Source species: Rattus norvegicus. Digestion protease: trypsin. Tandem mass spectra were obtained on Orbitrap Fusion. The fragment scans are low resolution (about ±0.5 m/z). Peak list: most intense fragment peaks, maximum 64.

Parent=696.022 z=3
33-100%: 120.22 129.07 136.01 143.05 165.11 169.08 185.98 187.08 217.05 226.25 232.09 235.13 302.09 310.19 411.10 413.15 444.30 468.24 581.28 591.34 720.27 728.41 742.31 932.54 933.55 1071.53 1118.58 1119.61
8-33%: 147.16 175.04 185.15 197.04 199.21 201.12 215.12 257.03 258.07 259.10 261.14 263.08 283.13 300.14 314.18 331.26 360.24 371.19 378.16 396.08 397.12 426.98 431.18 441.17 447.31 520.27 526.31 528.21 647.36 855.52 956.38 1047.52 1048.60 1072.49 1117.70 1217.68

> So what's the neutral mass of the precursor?
By the relation M = (m/z − 1.00728) × 3, M is 2085.044 Da.

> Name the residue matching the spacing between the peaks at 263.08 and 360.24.
gap=97.16; residue=proline (P); residue mass=97.05

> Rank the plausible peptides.
FDPVPQGQVADGFFLHVGR, 0.99

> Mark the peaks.
175.04 = y1 +R, 232.09 = y2 +G, 331.26 = y3 +V, 468.24 = y4 +H, 581.28 = y5 +L, 728.41 = y6 +F, 932.54 = y8 +GF, 1047.52 = y9 +D, 1118.58 = y10 +A, 1217.68 = y11 +V, 647.36 = y18³⁺, 263.08 = b2 +FD, 360.24 = b3 +P, 371.19 = b7²⁺, 520.27 = b10²⁺ +QVA, 956.38 = b18²⁺, 215.12 = y2-NH3, 314.18 = y3-NH3, 441.17 = b4-H2O, 235.13 = a2, 431.18 = a4, 933.55 = y8 M+1, 1048.60 = y9 M+1, 1119.61 = y10 M+1